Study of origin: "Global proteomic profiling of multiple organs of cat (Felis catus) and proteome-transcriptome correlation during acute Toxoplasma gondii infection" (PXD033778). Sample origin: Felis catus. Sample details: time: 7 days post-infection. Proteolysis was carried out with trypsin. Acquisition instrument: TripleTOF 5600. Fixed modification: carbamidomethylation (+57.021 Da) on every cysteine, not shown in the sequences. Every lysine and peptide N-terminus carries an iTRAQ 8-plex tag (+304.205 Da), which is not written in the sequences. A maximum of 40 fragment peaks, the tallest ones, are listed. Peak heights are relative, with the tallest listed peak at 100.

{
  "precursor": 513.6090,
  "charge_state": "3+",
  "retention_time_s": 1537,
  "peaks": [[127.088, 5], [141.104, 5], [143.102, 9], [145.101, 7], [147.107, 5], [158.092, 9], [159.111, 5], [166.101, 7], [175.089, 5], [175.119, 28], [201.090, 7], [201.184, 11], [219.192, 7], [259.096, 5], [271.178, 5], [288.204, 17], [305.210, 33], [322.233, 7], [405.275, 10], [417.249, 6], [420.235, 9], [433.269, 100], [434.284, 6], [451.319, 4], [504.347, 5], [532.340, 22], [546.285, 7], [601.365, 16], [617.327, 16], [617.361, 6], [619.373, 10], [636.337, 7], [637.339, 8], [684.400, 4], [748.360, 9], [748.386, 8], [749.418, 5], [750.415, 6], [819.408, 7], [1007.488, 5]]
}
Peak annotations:
| m/z | ion |
|---|---|
| 175.12 | y1 |
| 288.20 | y2 |
| 417.25 | y3 |
| 546.29 | y4 |
| 617.33 | y5 |
| 748.36 | y6 |
| 819.41 | y7 |
| 1007.49 | y9 |
| 433.27 | b1 |
| 532.34 | b2 |
| 619.37 | b3 |
| 158.09 | y1-NH3 |
| 271.18 | y2-NH3 |
| 601.37 | b3-H2O |
| 405.28 | a1 |
| 504.35 | a2 |
Proposed peptides:
#1 QVSTAMAEEIR	99%
Explained intensity: 60% | Bonds covered: 10 of 10 | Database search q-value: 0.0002 | Neutral mass: 1537.805 Da | Order not fixed by the main ion series: none